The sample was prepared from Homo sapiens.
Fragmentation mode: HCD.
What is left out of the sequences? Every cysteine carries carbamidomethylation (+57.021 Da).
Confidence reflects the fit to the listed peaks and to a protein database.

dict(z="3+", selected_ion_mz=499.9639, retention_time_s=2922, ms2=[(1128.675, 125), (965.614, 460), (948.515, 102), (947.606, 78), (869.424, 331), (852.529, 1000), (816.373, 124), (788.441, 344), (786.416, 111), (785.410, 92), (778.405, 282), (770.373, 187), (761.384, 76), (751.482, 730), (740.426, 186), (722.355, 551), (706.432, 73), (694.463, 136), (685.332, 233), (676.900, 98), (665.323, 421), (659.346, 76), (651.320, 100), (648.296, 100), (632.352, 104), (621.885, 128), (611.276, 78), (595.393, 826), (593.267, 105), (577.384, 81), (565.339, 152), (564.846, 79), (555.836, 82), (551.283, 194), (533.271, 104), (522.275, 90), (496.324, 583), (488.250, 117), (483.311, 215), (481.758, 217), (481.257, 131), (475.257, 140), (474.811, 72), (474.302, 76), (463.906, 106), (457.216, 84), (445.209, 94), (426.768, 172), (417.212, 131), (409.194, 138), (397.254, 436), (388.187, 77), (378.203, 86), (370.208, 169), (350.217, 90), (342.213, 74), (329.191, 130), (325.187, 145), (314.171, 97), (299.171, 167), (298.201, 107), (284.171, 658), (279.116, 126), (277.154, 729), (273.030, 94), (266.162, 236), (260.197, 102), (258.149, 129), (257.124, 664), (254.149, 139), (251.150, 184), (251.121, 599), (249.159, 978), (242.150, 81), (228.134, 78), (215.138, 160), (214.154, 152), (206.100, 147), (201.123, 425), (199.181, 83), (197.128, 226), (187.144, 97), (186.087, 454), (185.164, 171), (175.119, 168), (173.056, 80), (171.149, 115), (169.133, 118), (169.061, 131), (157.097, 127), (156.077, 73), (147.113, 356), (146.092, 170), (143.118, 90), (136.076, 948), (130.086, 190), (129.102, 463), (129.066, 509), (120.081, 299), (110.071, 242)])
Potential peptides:
#1 AGQLYLTGVVVLHK (prob. 99%)
PTMs: none
Monoisotopic mass: 1496.8715 Da
Error: -1.1 ppm
Matched intensity: 59%
Bond coverage: 12 of 13
From protein: U4/U6 small nuclear ribonucleoprotein Prp3 (PRPF3, O43395)
Location: 564-577
Protein's organism: Homo sapiens
Peak identities: imm(H) (110.071), b2 (129.066), y1-18 (129.102), y1-17 (130.086), imm(Y) (136.076), y1 (147.113), internal GV (157.097), internal GQ (186.087), internal LT-28 (187.144), internal LT-18 (197.128), internal QL-28 (214.154), internal LT (215.138), internal QL (242.150), internal LY-28 (249.159), internal LH (251.150), b3 (257.124), y2-18 (266.162), internal LY (277.154), y2 (284.171), y5(2+) (298.201), internal GQL (299.171), a4 (342.213), internal VLH (350.217), b4 (370.208), internal YLT (378.203), y3 (397.254), y8(2+) (426.768), y9-18(2+) (474.302), y9(2+) (483.311), y4 (496.324), b5 (533.271), y10-18(2+) (555.836), y10(2+) (564.846), y5 (595.393), y12-17(2+) (676.900), y6 (694.463), y7 (751.482), b8-18 (786.416), y8 (852.529), y9-18 (947.606), y9 (965.614), y10 (1128.675)